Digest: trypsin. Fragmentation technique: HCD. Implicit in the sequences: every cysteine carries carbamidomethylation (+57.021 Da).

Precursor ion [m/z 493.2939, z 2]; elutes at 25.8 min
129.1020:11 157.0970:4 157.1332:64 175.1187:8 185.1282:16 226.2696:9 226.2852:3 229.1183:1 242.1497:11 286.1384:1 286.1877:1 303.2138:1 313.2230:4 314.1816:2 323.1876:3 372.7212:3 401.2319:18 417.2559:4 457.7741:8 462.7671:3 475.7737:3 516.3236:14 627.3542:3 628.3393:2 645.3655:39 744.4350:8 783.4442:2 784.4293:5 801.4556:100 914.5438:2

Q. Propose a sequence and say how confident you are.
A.
1. AIGVEVNKR 99%

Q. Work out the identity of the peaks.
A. 129.1020 int GV-CO | 157.0970 int GV | 157.1332 a2+ | 175.1187 y1+ | 185.1282 b2+ | 229.1183 int VE | 242.1497 b3+ | 286.1384 int GVE | 286.1877 y2-NH3+ | 303.2138 y2+ | 314.1816 y5-H2O++ | 323.1876 y5++ | 372.7212 y6++ | 401.2319 y7++ | 417.2559 y3+ | 457.7741 y8++ | 516.3236 y4+ | 627.3542 y5-H2O+ | 628.3393 y5-NH3+ | 645.3655 y5+ | 744.4350 y6+ | 783.4442 y7-H2O+ | 784.4293 y7-NH3+ | 801.4556 y7+ | 914.5438 y8+